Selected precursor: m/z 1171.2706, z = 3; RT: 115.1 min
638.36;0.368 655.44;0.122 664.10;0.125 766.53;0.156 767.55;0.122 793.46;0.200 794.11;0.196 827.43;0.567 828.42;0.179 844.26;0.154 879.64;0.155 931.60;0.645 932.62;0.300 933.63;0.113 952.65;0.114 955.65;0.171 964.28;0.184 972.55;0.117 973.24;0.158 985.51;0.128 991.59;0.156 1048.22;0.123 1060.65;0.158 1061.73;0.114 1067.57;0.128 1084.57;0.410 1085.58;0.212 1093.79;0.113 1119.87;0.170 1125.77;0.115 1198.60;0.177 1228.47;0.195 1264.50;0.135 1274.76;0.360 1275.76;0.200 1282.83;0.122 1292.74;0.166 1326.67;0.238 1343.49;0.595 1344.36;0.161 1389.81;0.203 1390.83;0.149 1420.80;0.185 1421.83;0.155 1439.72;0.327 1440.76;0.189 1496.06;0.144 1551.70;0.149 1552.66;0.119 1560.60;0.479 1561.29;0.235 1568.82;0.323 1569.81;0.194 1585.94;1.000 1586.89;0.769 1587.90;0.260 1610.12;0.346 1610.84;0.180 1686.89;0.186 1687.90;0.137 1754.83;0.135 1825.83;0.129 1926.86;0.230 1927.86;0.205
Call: NQELRADGTVNQIEGEATPVN[+0.9840]LTEPAKLEVKF (probable)
Calculated monoisotopic mass: 3510.7842 Da
Precursor mass error: +1.6 ppm
From protein: Apolipoprotein D (APOD, P05090)
Species: Homo sapiens
Precursor neutral mass: 3510.790 Da
Residues whose order the peaks leave open: N1-D7, G8-T9, G15-E16, P19-V20, L22-T23, P25-L28, K31-F32
Peak labels:
mz,ion
931.60,y8
1060.65,y9
1274.76,y11
638.36,y11²⁺
1389.81,y12
1585.94,y14
793.46,y14²⁺
1686.89,y15
844.26,y15²⁺
879.64,y16²⁺
972.55,y18²⁺
1093.79,y20²⁺
1264.50,y23²⁺
1343.49,y25²⁺
827.43,b7
985.51,b9
1084.57,b10
1198.60,b11
1326.67,b12
664.10,b12²⁺
1439.72,b13
1568.82,b14
1754.83,b16
1825.83,b17
1926.86,b18
1119.87,b21²⁺
1496.06,b28²⁺
1560.60,b29²⁺
1610.12,b30²⁺
1067.57,b10-NH3
964.28,b18²⁺ or y18-NH3²⁺
828.42,b7 M+1
932.62,y8 M+1
1061.73,y9 M+1
1085.58,b10 M+1
1275.76,y11 M+1
1390.83,y12 M+1
1440.76,b13 M+1
1569.81,b14 M+1
1586.89,y14 M+1
1687.90,y15 M+1
1927.86,b18 M+1

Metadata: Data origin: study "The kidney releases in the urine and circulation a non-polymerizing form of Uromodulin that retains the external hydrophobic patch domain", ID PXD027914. The sample was taken from Homo sapiens. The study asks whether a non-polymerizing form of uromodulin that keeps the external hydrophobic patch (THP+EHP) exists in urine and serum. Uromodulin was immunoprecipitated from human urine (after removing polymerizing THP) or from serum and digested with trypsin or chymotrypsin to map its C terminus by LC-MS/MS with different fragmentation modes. Immunoprecipitation with anti-THP+EHP antibody; urea denaturation, TCEP reduction, chloroacetamide alkylation, PNGase F deglycosylation, trypsin/LysC or chymotrypsin digestion, C18 cleanup; Orbitrap Fusion Lumos (CID or EThcD) or Exploris 480 with FAIMS. Sample conditions: method: Orbitrap Fusion Lumos, chymotrypsin digest, CID. Peptides were produced with chymotrypsin as the protease. Tandem mass spectra were obtained by CID. Fragment m/z values are accurate only to about 0.5.